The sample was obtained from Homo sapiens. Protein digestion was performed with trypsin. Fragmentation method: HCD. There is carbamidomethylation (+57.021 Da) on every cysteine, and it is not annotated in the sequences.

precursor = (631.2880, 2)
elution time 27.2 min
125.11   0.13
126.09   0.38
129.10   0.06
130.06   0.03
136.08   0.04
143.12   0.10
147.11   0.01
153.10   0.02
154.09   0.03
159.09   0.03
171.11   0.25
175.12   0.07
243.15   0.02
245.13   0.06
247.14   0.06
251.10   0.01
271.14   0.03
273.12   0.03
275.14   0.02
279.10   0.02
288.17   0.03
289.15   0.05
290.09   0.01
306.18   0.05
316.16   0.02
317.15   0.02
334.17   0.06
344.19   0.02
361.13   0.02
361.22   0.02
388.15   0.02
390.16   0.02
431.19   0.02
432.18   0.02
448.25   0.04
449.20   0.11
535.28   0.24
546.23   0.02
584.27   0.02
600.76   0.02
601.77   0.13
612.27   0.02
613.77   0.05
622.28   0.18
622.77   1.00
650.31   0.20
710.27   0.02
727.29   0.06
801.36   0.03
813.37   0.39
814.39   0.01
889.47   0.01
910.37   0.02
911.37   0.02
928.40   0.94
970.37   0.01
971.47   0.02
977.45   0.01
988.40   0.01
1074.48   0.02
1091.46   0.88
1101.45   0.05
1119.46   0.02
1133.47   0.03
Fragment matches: 175.12 y1, 361.22 y3, 448.25 y4, 535.28 y5, 650.31 y6, 813.37 y7, 928.40 y8, 1091.46 y9, 546.23 y9^2, 171.11 b1, 334.17 b2, 449.20 b3, 612.27 b4, 727.29 b5, 344.19 y3-NH3, 911.37 y8-NH3, 316.16 b2-H2O, 317.15 b2-NH3, 431.19 b3-H2O, 432.18 b3-NH3, 710.27 b5-NH3, 970.37 b8-H2O, 143.12 a1, 306.18 a2, 584.27 a4, 622.28 parent-H2O^2, 622.77 parent-NH3^2, 251.10 YD-CO internal, 279.10 YD internal, 136.08 Imm-Y
Leading candidate: [Acetyl]-KYDYDSSSVR
Assignment confidence: 99%
Formula: C54H80N14O21
Monoisotopic mass: 1260.5622 Da
Explained intensity: 77%
Bonds covered: 8 of 9
From protein: Protein Niban 2 (NIBAN2, Q96TA1)
Species: Homo sapiens
Neutral mass: 1260.561 Da